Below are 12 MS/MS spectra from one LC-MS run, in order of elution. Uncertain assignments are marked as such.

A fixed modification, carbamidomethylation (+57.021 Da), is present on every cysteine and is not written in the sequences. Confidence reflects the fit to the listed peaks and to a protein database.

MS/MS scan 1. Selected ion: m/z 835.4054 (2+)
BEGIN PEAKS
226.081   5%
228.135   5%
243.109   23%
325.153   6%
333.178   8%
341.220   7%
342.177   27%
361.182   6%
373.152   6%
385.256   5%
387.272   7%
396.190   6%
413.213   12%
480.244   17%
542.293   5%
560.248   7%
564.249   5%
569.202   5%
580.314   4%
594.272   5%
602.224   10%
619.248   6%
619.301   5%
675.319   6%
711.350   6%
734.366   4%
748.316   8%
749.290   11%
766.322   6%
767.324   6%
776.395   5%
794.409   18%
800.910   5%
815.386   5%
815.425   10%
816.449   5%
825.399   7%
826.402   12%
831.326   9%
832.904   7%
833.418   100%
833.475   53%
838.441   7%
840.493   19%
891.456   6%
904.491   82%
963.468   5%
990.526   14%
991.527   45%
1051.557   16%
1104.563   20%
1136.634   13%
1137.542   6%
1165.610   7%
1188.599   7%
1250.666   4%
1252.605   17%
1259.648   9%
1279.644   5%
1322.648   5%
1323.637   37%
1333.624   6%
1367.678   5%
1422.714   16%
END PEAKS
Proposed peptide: AMTSNNFPSM[Oxidation]SVVLR
Confidence: 0.90
Also possible: none
Bond coverage: 6 of 14; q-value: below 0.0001; Stretches of unproven order: A1-M2, T3-S4, P8-V12, V13-R15
Fragment assignments: y8 = 904.49, y8-CH4SO = 840.49, y9 = 1051.56, precursor-H2O^2+ = 826.40, b7-NH3 = 749.29, b6-NH3 = 602.22, b7-H2O = 748.32, y3 = 387.27, y10 = 1165.61, b6 = 619.25, b7 M+1 = 767.32, b7 = 766.32, b4-H2O = 373.15, y11 = 1279.64, y13^2+ = 734.37

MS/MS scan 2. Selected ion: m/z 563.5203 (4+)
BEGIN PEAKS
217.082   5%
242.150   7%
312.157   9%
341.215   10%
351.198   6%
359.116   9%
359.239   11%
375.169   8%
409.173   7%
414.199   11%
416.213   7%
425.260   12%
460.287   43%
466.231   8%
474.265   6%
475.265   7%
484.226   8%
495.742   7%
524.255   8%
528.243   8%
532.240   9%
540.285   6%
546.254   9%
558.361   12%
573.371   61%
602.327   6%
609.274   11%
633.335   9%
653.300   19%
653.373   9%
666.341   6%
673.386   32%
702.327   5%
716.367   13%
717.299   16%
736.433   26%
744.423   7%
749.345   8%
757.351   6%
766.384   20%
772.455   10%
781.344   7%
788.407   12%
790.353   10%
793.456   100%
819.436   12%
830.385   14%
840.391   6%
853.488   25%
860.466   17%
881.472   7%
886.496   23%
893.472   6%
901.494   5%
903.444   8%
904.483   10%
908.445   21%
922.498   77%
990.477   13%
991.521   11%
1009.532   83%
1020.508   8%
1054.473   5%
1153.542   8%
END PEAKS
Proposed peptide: LQVAPYNTFYSHLEEHM[Oxidation]R
Confidence: 0.90
Also possible: none
Bond coverage: 8 of 17; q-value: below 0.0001; Stretches of unproven order: L1-Q2, A4-Y6, N7-F9, E14-R18
Fragment assignments: y6-CH4SO = 766.38, y5-CH4SO = 653.30, y5 = 717.30, y6 = 830.39, y8-CH4SO = 990.48, y9^2+ = 609.27, y12^2+ = 790.35, b3 = 341.22, y9-CH4SO = 1153.54, y7-CH4SO = 903.44, y4-CH4SO = 524.26, y7^2+ = 484.23, b2 = 242.15, y12-H2O^2+ = 781.34, y8 = 1054.47

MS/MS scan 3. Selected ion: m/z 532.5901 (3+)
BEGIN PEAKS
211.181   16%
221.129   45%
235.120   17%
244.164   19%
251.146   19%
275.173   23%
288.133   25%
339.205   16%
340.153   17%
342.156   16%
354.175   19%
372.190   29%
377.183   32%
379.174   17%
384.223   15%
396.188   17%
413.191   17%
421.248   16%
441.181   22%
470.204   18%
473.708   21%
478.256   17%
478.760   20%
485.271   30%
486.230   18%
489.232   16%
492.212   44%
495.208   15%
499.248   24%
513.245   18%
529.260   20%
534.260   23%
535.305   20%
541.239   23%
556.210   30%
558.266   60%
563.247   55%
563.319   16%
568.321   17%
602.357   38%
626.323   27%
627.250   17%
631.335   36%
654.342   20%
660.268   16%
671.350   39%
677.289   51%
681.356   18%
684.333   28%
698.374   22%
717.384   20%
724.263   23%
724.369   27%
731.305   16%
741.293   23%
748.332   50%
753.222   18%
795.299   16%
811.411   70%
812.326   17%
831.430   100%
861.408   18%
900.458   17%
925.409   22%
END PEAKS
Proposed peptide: WTAQALLANADM[Oxidation]M[Oxidation]K
Confidence: 0.99
Also possible: none
Bond coverage: 8 of 13; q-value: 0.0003; Stretches of unproven order: W1-T2, A3-A5, M12-K14
Fragment assignments: b5 = 558.27, y5-CH4SO = 563.25, y6-CH4SO = 677.29, y7-CH4SO = 748.33, y4-CH4SO = 492.21, b6 = 671.35, y3-CH4SO = 377.18, y4 = 556.21, int(TAQA) = 372.19, b2 = 288.13, y6 = 741.29, b5-NH3 = 541.24, y6-NH3 = 724.26, y8 = 925.41, y3 = 441.18, y8-CH4SO = 861.41, b4-NH3 = 470.20, y5 = 627.25, y7 = 812.33, y7-NH3 = 795.30, int(AQAL) = 384.22

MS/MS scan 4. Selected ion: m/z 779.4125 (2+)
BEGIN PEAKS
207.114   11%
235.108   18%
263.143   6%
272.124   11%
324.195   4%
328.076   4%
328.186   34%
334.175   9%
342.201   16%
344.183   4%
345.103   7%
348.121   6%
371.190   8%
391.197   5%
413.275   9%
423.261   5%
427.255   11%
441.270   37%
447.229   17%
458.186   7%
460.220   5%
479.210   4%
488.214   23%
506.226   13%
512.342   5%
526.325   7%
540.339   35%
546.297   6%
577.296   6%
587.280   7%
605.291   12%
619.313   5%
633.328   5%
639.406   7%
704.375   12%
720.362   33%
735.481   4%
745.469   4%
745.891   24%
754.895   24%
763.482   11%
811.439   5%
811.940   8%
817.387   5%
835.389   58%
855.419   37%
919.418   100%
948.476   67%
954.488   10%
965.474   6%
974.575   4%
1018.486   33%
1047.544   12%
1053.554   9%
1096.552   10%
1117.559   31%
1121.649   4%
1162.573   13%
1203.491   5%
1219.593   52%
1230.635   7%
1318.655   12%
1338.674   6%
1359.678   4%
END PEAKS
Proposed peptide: VVEIVVPELEEM[Oxidation]R
Confidence: 0.90
Also possible: none
Bond coverage: 5 of 12; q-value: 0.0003; Stretches of unproven order: P7-R13
Fragment assignments: y7 = 919.42, b4 = 441.27, y7-CH4SO = 855.42, b5 = 540.34, b3 = 328.19, y8 = 1018.49, y9 = 1117.56, int(VEI) = 342.20, y8-CH4SO = 954.49, y9-CH4SO = 1053.55, a4 = 413.28, y10 = 1230.64, b6 = 639.41, b4-H2O = 423.26, a5 = 512.34, y11 = 1359.68

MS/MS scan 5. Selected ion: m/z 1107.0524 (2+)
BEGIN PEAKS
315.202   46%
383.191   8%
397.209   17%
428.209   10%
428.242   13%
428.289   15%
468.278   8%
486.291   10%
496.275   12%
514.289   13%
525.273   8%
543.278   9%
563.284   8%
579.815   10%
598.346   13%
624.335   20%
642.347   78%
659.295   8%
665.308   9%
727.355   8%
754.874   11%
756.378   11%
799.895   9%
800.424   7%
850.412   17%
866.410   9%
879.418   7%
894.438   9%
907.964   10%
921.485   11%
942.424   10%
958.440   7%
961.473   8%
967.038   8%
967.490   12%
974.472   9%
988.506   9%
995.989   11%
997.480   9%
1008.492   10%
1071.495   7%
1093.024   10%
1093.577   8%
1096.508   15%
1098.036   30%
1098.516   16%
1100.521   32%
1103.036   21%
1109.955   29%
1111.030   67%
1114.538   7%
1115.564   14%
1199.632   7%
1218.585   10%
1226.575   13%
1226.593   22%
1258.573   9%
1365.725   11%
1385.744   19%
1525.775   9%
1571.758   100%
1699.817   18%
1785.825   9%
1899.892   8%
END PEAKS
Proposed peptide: VDVSLQPEELDAM[Oxidation]ENVLPAK
Confidence: 0.90
Also possible: none
Bond coverage: 6 of 19; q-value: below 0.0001; Stretches of unproven order: V1-L5, P7-E9, L10-D11, A12-V16, P18-K20
Fragment assignments: y14 = 1571.76, b6 = 642.35, y3 = 315.20, precursor-H2O^2+ = 1098.04, b6-H2O = 624.34, y15 = 1699.82, y15^2+ = 850.41, y4 = 428.29, b5 = 514.29, b5-H2O = 496.28, a5 = 486.29, b16 = 1785.83, y9 = 988.51, b9 = 997.48, y10-H2O^2+ = 543.28, b4-H2O = 383.19

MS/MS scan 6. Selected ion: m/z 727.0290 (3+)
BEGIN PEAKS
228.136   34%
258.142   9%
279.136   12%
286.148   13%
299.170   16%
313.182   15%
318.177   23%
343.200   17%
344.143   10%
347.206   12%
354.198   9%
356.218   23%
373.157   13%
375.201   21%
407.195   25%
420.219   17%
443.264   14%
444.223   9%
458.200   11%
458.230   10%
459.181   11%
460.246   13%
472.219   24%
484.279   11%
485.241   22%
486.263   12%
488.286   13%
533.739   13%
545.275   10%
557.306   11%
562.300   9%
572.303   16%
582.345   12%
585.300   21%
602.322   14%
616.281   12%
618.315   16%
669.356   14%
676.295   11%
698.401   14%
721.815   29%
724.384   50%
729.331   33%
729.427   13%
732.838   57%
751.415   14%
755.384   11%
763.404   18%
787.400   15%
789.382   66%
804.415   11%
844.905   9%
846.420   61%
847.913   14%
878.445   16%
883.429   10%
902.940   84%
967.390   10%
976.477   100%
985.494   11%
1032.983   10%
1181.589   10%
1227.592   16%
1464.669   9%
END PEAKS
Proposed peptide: GAVFNLLLDDGWDKEVMEK
Confidence: 0.90
Also possible: none
Bond coverage: 8 of 18; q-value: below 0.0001; Stretches of unproven order: G1-V3, N5-L6, D9-W12, K14-V16, M17-K19
Fragment assignments: y16^2+ = 976.48, y15^2+ = 902.94, y13^2+ = 789.38, y12^2+ = 732.84, b3 = 228.14, y3 = 407.20, b5-NH3 = 472.22, b4 = 375.20, b6-NH3 = 585.30, y6 = 763.40, y7 = 878.45, b6 = 602.32, b7-NH3 = 698.40, int(FNLL) = 488.29, a4 = 347.21, y11^2+ = 676.30, int(LDD) = 344.14, y12 = 1464.67, y2-H2O = 258.14

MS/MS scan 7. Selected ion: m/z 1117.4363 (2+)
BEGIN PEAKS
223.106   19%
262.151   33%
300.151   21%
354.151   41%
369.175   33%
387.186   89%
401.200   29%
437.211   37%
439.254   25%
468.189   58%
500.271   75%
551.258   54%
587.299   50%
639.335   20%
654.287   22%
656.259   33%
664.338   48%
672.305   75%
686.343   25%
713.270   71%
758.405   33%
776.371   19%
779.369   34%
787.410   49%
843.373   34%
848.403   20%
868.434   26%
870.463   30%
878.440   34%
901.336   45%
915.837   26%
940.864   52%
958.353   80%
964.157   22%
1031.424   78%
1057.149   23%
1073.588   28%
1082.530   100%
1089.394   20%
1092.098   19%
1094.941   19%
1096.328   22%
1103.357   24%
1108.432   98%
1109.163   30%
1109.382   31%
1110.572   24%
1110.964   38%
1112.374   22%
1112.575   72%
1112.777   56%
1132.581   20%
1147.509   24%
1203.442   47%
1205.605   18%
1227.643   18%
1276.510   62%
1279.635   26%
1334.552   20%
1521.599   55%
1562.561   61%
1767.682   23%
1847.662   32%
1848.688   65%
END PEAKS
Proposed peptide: EVASPGMGGGGMGGMGGMGGMGGMGF
Confidence: 0.99
Also possible: none
Bond coverage: 13 of 25; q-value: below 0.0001; Stretches of unproven order: E1-A3, P5-M7, G11-M12, G17-M18, G20-M21, G25-F26
Fragment assignments: precursor-H2O^2+ = 1108.43, b4 = 387.19, y11 = 958.35, b12 = 1031.42, b7 = 672.31, y8 = 713.27, b15 = 1276.51, y19 = 1562.56, y5 = 468.19, b18 = 1521.60, y14 = 1203.44, y10 = 901.34, y3 = 354.15, b10 = 843.37, b4-H2O = 369.18, y7 = 656.26, y22 = 1847.66, b7-H2O = 654.29, b3 = 300.15, y12 = 1089.39, y2 = 223.11

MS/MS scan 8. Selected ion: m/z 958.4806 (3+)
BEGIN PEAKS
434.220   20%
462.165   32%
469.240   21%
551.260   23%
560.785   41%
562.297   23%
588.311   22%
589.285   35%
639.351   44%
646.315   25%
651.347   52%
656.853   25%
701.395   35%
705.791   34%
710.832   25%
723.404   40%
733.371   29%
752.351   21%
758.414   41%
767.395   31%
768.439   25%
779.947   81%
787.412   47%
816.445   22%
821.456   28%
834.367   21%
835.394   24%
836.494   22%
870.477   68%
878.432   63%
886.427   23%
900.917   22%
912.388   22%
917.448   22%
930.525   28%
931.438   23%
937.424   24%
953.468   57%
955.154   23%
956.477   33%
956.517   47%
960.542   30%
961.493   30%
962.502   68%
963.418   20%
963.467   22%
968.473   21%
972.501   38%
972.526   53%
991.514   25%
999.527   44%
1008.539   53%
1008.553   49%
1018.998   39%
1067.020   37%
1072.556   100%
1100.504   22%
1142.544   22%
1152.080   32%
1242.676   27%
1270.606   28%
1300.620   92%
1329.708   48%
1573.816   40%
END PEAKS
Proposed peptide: SIPGNTVAVQADM[Oxidation]PFSGLTTFGTAFLSK
Confidence: 0.90
Also possible: none
Bond coverage: 7 of 27; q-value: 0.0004; Stretches of unproven order: S1-N5, T6-M13, P14-F15, G17-L18, G22-K28
Fragment assignments: y10 = 1072.56, b13 = 1300.62, y8 = 870.48, b7-H2O = 651.35, y13 = 1329.71, y15^2+ = 787.41, y7 = 723.40, y15 = 1573.82, int(QADM[Oxidation]) = 462.17, b9-H2O = 821.46, y12 = 1242.68, y13-NH3^2+ = 656.85, b5 = 469.24

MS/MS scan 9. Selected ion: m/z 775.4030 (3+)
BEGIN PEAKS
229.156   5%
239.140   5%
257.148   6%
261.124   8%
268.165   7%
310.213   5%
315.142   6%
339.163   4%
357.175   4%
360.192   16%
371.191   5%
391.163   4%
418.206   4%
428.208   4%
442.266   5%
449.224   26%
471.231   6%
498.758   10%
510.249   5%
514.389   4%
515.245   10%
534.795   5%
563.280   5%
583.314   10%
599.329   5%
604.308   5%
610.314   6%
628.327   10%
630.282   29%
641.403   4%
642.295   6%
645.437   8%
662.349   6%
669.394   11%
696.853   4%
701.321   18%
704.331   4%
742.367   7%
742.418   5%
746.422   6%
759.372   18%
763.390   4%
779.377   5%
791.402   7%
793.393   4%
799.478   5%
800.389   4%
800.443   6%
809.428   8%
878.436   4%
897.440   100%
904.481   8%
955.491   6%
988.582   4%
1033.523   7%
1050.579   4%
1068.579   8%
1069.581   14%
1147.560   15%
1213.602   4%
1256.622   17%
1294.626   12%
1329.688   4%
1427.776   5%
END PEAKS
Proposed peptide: EGAVSALMPVLPYVPVAPDAGDR
Confidence: 0.99
Also possible: none
Bond coverage: 12 of 22; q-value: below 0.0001; Stretches of unproven order: E1-V4, S5-A6, P9-V10, P12-Y13, P18-D19, A20-R23
Fragment assignments: y9 = 897.44, y6 = 630.28, y9^2+ = 449.22, b8 = 759.37, y7 = 701.32, y12 = 1256.62, int(PYV) = 360.19, int(PVLPYV) = 669.39, b7 = 628.33, y10^2+ = 498.76, b6 = 515.25, b11 = 1068.58, int(PY) = 261.12, int(PVA) = 268.17, b7-H2O = 610.31, b10 = 955.49, int(PVL) = 310.21, y4 = 418.21, b4-H2O = 339.16, b4 = 357.18, y8 = 800.39

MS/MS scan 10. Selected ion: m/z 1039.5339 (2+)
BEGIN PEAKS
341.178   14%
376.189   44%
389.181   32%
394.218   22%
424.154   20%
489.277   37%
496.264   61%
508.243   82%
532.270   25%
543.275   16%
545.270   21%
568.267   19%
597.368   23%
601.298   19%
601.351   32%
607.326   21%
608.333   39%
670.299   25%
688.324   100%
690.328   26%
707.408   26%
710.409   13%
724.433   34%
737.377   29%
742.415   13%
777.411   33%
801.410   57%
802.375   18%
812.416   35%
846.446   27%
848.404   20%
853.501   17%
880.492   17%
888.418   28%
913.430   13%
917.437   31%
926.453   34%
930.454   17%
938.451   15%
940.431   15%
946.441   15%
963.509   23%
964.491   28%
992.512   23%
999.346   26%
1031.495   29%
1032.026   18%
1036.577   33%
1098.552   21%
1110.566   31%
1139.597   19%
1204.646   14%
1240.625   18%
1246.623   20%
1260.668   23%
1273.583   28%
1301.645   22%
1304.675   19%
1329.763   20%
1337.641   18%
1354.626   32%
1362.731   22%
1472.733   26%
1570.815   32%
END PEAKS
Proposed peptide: ILGGNGLVDEFWGLVDVM[Oxidation]K
Confidence: 0.90
Also possible: none
Bond coverage: 7 of 18; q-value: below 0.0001; Stretches of unproven order: G3-N5, G6-V8, D9-E10, G13-V15, D16-K19
Fragment assignments: y4 = 508.24, y3-NH3 = 376.19, b7-NH3 = 608.33, y14^2+ = 812.42, y17^2+ = 926.45, b8 = 724.43, y7 = 777.41, b15 = 1570.82, y11 = 1354.63, y17-H2O^2+ = 917.44, y9 = 1110.57, b8-NH3 = 707.41, y8 = 963.51, b12 = 1301.65, b11-NH3 = 1098.55

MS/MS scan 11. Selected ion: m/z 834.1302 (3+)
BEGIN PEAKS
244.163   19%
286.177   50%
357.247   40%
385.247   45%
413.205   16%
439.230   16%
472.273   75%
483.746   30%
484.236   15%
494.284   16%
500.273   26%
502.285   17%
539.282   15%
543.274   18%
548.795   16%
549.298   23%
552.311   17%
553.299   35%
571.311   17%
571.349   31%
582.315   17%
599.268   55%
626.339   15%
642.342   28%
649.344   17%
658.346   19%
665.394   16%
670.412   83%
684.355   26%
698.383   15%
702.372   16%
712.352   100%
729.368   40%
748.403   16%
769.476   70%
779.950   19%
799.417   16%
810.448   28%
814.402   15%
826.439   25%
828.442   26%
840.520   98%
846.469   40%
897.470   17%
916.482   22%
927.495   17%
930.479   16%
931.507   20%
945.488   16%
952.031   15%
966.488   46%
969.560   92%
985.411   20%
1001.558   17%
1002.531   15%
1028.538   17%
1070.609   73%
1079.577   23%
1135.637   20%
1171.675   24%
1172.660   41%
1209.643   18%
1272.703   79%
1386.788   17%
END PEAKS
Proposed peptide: TALVDAASVSSLLTTTEAVVVDLPK
Confidence: 0.99
Also possible: none
Bond coverage: 18 of 24; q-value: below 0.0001; Stretches of unproven order: T1-L3, S10-L13, P24-K25
Fragment assignments: y8 = 840.52, y9 = 969.56, y6 = 670.41, y12 = 1272.70, y4 = 472.27, y10 = 1070.61, y7 = 769.48, b3 = 286.18, b4 = 385.25, b8 = 729.37, y3 = 357.25, b6-H2O = 553.30, y5 = 571.35, b7 = 642.34, b9-H2O = 810.45, b5 = 500.27, b9 = 828.44, y11 = 1171.68, y2 = 244.16, b10-H2O = 897.47, b6 = 571.31

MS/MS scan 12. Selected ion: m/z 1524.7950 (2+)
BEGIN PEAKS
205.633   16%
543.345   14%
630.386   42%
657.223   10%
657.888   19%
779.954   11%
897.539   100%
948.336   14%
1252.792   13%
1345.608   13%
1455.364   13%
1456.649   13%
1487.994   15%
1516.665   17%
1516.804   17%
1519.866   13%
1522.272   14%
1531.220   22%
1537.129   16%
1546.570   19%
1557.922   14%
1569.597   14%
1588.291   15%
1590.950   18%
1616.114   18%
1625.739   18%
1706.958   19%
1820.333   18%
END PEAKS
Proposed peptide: [Acetyl]-M[Oxidation]EIDGGNDVQILDPELLQLPGLSPVSLK
Confidence: 0.60
Also possible: none
Fragment assignments: y9 = 897.54, y6 = 630.39, y15 = 1590.95, y5 = 543.35

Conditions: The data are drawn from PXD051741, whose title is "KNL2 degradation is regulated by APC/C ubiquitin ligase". The sample comes from Arabidopsis thaliana. Experimental condition: extract: IgG bead affinity purification, in-gel tryptic digest. The protein sample was treated with trypsin for digestion. Instrument: maXis.